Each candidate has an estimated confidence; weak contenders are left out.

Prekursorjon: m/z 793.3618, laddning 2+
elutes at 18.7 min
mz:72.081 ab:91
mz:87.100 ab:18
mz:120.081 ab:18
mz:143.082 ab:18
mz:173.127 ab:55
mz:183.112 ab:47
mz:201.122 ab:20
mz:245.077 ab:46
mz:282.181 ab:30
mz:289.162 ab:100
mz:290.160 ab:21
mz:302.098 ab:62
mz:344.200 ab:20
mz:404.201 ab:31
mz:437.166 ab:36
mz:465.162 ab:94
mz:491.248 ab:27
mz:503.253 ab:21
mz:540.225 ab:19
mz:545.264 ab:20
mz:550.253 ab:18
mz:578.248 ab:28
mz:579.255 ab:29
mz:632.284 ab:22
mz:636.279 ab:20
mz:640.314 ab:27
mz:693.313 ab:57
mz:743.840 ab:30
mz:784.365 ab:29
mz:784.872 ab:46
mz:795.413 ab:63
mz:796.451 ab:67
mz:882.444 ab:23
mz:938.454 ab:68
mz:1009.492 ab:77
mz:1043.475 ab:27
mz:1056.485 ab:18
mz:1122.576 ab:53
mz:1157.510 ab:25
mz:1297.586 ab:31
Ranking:
1. VTVEDC[+57.0215]LEHVDNR (0.99)
Formula: C64H104N20O25S | Calculated monoisotopic mass: 1584.7202 Da | Mass error: -7.0 ppm | Intensity explained: 44% | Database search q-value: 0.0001 | Taxon: Pseudomonas taiwanensis | Order taken from the database: V3-E4, D5-C6, L7-E8, V10-D11, N12-R13
Annotated peaks:
mz:72.081 ab:91 "immonium V"
mz:87.100 ab:18 "?"
mz:120.081 ab:18 "?"
mz:143.082 ab:18 "?"
mz:173.127 ab:55 "a_2"
mz:183.112 ab:47 "b_2-H2O"
mz:201.122 ab:20 "b_2"
mz:245.077 ab:46 "?"
mz:282.181 ab:30 "b_3-H2O"
mz:289.162 ab:100 "y_2"
mz:290.160 ab:21 "?"
mz:302.098 ab:62 "?"
mz:344.200 ab:20 "?"
mz:404.201 ab:31 "?"
mz:437.166 ab:36 "?"
mz:465.162 ab:94 "?"
mz:491.248 ab:27 "?"
mz:503.253 ab:21 "y_4"
mz:540.225 ab:19 "internal C[+57.0215]LEH"
mz:545.264 ab:20 "?"
mz:550.253 ab:18 "?"
mz:578.248 ab:28 "?"
mz:579.255 ab:29 "y_9 2+"
mz:632.284 ab:22 "?"
mz:636.279 ab:20 "?"
mz:640.314 ab:27 "y_5"
mz:693.313 ab:57 "y_11 2+"
mz:743.840 ab:30 "y_12 2+"
mz:784.365 ab:29 "precursor-H2O 2+"
mz:784.872 ab:46 "precursor-H2O 2+ M+1"
mz:795.413 ab:63 "?"
mz:796.451 ab:67 "?"
mz:882.444 ab:23 "y_7"
mz:938.454 ab:68 "?"
mz:1009.492 ab:77 "?"
mz:1043.475 ab:27 "?"
mz:1056.485 ab:18 "?"
mz:1122.576 ab:53 "?"
mz:1157.510 ab:25 "y_9"
mz:1297.586 ab:31 "b_11"

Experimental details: The sample is from Pseudomonas taiwanensis. The sample: strain: VLB120; material: cells. The protease here was trypsin. Mass spectrometer used: 6550 iFunnel Q-TOF LC/MS.